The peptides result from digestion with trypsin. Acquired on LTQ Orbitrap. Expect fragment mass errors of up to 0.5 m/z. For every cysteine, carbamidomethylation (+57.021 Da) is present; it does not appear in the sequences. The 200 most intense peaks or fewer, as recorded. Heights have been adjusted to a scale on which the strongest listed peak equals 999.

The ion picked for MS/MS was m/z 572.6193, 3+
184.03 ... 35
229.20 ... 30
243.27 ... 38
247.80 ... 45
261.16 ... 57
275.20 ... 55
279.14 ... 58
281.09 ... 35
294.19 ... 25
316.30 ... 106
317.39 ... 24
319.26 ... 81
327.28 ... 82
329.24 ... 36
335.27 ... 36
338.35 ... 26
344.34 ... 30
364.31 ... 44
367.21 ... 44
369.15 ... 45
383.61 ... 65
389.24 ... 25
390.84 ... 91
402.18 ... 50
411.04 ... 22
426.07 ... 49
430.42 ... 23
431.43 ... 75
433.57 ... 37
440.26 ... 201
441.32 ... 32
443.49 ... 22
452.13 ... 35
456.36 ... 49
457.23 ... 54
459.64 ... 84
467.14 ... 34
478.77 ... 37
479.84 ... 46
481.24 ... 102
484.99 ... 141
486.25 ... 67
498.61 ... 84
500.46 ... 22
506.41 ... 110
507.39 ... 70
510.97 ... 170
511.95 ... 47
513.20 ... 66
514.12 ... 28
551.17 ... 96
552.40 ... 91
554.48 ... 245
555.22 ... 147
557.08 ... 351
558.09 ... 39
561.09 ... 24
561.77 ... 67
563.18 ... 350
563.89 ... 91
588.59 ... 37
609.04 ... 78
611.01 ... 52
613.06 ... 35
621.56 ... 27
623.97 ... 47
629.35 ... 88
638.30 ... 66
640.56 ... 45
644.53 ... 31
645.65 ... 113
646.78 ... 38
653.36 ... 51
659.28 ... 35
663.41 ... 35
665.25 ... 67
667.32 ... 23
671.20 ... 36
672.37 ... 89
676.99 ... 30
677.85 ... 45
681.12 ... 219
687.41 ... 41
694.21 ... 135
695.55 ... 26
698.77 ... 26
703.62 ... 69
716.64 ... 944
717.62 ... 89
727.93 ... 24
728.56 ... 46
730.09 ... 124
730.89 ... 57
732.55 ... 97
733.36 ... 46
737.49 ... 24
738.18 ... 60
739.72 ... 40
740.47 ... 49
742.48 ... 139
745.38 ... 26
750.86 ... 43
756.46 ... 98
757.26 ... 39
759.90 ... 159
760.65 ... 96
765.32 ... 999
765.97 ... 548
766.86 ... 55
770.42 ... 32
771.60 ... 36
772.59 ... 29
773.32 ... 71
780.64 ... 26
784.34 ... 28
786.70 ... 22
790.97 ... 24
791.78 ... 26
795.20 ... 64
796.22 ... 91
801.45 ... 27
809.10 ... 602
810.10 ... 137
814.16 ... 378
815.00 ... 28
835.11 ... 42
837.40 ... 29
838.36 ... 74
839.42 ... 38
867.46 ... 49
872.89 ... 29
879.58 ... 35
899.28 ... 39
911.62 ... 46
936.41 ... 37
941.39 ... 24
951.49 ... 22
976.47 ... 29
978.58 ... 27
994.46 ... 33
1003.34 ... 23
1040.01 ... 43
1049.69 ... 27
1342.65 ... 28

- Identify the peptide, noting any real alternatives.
  VSAAS[+79.9663]LLDVSTTTDKK (confident)

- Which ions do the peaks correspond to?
  275.20 -> y2, 329.24 -> b4, 390.84 -> y7(2+), 440.26 -> y8(2+), 459.64 -> b9-H2O(2+), 510.97 -> y14(3+), 554.48 -> y10(2+), 563.18 -> b11(2+), 645.65 -> y12-H3PO4(2+), 672.37 -> b14-H3PO4(2+), 681.12 -> y13-H3PO4(2+), 694.21 -> y12(2+) or a7, 716.64 -> y14-H3PO4(2+), 730.09 -> y13(2+), 756.46 -> y14-H2O(2+), 759.90 -> y15-H3PO4(2+), 765.32 -> y14(2+), 809.10 -> y15(2+), 837.40 -> b8, 879.58 -> y8, 936.41 -> b9, 994.46 -> y9

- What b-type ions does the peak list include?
  b4, b8, b9 and b11.

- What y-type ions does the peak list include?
  y2, y7, y8, y9, y10, y13, y14 and y15.